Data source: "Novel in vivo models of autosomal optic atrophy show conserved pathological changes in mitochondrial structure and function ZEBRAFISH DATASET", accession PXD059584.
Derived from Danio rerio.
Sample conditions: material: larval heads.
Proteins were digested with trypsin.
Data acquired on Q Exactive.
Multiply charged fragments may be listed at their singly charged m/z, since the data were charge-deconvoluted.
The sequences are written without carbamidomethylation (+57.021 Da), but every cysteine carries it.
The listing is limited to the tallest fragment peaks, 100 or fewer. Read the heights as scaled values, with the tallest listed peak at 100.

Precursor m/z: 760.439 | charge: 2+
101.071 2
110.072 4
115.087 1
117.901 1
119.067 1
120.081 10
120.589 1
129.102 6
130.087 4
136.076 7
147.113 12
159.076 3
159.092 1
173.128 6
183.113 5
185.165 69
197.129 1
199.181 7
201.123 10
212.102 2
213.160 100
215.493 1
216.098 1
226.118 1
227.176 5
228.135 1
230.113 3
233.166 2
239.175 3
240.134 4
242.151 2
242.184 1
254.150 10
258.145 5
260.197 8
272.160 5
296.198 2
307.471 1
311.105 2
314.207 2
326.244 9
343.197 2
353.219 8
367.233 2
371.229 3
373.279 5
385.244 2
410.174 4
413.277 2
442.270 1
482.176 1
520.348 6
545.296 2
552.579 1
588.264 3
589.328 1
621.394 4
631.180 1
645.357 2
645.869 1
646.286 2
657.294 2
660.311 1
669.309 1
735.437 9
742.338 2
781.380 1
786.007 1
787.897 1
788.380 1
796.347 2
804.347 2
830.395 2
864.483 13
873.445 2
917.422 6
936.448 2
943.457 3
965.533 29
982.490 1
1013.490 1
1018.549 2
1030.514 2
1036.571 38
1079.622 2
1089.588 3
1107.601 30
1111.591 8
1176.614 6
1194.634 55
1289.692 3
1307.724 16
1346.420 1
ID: VLLSAATENTFLLK, probability 0.99
PTMs: none; Chemical formula: C70H118N16O21; Bond coverage: 12 of 13; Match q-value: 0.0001; Source protein: Vitellogenin 2 (vtg2, Q1MTC4); Protein positions: 58-71; Organism: Danio rerio
Fragment ions: b2 (213.16), a2 (185.17), y11 (1194.63), y9 (1036.57), y10 (1107.60), y8 (965.53), y12 (1307.72), y7 (864.48), y1 (147.11), F immonium (120.08), LS internal (201.12), LSA-H2O internal (254.15), y6 (735.44), b3 (326.24), y2 (260.20), LL-CO internal (199.18), y11-H2O (1176.61), y1-H2O (129.10), y4 (520.35), LS-CO internal (173.13), LS-H2O internal (183.11), LL internal (227.18), y3 (373.28), LSA internal (272.16), y1-NH3 (130.09), y5 (621.39), SAA internal (230.11), SA internal (159.08), y10-H2O (1089.59), y12-H2O (1289.69), LLS-H2O internal (296.20), y9-H2O (1018.55), LLS internal (314.21), LSAA internal (343.20), y10-H2O^2+ (545.30), b4 (413.28), y12-H2O^2+ (645.36), SAA-H2O internal (212.10), LLSA internal (385.24), NT internal (216.10), y2-H2O (242.18)